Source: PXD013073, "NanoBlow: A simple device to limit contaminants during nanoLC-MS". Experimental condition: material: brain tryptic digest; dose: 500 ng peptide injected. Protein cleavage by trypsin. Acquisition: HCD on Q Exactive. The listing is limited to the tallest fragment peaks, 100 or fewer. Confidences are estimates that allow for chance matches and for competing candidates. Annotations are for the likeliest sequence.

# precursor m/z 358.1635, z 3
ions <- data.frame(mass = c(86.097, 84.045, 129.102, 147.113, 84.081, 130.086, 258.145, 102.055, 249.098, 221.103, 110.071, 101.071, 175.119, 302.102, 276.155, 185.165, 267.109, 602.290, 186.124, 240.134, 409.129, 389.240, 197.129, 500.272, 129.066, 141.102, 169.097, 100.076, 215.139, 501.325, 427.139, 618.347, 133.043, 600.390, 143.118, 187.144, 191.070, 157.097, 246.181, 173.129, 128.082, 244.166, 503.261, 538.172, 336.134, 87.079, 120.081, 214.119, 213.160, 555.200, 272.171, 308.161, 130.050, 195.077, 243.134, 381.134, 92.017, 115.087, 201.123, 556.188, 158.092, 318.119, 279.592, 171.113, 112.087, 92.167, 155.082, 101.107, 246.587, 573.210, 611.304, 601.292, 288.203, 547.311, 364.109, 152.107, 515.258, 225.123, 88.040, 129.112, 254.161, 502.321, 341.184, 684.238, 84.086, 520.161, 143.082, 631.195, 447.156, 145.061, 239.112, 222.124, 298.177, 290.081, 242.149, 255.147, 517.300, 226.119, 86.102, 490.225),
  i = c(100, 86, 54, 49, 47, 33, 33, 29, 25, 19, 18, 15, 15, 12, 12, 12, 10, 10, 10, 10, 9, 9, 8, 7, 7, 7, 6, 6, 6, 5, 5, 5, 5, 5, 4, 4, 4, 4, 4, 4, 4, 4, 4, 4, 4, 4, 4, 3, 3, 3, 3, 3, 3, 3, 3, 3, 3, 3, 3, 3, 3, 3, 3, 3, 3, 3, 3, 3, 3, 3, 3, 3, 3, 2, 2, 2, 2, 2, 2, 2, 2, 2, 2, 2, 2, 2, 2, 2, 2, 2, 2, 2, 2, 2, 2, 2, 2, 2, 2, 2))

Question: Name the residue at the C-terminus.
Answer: The residue is lysine (K).

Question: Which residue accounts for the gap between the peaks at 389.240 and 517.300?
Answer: A gap of 128.060 fits glutamine (Q), residue mass 128.059.

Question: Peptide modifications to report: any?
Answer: Yes, it carries carbamidomethylation on C3.

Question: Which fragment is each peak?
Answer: {"86.10": "imm L/I", "84.05": "imm E-H2O", "129.10": "y1-H2O", "147.11": "y1", "84.08": "imm K-NH3", "130.09": "y1-NH3", "258.15": "y2-H2O", "102.06": "a1", "249.10": "b2-H2O", "110.07": "imm H", "101.07": "imm Q", "276.16": "y2", "267.11": "b2", "409.13": "b3-H2O", "389.24": "y3", "500.27": "y4-NH3", "215.14": "LE-CO internal", "427.14": "b3", "133.04": "imm C(cam)", "538.17": "b4-H2O", "555.20": "HC(cam)EQ internal", "243.13": "LE internal", "556.19": "b4", "101.11": "imm K", "225.12": "LE-H2O internal", "684.24": "b5", "239.11": "a2", "290.08": "C(cam)E internal", "242.15": "QL internal", "517.30": "y4"}

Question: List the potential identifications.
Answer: EHC(cam)EQLEK (0.99)

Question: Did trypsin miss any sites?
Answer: None.

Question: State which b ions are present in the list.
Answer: b2, b3, b4 and b5.

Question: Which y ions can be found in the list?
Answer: y1, y2, y3 and y4.

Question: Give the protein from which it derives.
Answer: Cytochrome b-c1 complex subunit 6, mitochondrial (Uqcrh, P99028), residues 33 to 40.